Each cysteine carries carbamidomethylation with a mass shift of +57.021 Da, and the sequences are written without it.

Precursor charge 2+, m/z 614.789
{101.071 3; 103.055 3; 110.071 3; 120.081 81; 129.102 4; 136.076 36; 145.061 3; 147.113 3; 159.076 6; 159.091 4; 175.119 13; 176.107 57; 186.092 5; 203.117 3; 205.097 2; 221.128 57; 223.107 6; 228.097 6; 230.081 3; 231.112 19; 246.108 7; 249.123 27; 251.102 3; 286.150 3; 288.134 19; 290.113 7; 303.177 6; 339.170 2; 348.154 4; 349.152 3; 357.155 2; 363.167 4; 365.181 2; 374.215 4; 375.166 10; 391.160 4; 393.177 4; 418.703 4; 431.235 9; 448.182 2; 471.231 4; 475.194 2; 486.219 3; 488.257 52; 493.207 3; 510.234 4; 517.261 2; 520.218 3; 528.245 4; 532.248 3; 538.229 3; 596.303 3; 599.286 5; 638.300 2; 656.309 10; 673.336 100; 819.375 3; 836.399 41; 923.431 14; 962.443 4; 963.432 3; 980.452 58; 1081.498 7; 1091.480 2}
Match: FTGSYGQGGAQR (confidence 99%)
Modifications: none | Molecular formula: C52H77N17O18 | Matched intensity: 82% | Backbone bonds with an ion: 10 of 11 | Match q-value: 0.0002 | Observed mass: 1227.563 Da
Matched peaks:
175.12: y1 +R
303.18: y2 +Q
374.22: y3 +A
431.24: y4 +G
488.26: y5 +G
673.34: y7 +GQ
836.40: y8 +Y
418.70: y8++
923.43: y9 +S
980.45: y10 +G
1081.50: y11 +T
249.12: b2 +FT
393.18: b4 +GS
286.15: y2-NH3
471.23: y5-NH3
599.29: y6-NH3
656.31: y7-NH3
819.38: y8-NH3
962.44: y10-H2O
963.43: y10-NH3
532.25: y11-H2O++
231.11: b2-H2O
288.13: b3-H2O
375.17: b4-H2O
538.23: b5-H2O
221.13: a2
365.18: a4
145.06: internal GS
159.08: internal TG
223.11: internal SY-CO
228.10: internal TGS-H2O
246.11: internal TGS
251.10: internal SY
349.15: internal YGQ
101.07: Q immonium
120.08: F immonium
136.08: Y immonium

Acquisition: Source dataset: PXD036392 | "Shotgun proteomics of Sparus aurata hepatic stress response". Taxonomy: Sparus aurata. Recorded for this sample: material: liver; trial: hypoxia; time: 48 h. Proteins were digested with trypsin. Source instrument: Q Exactive.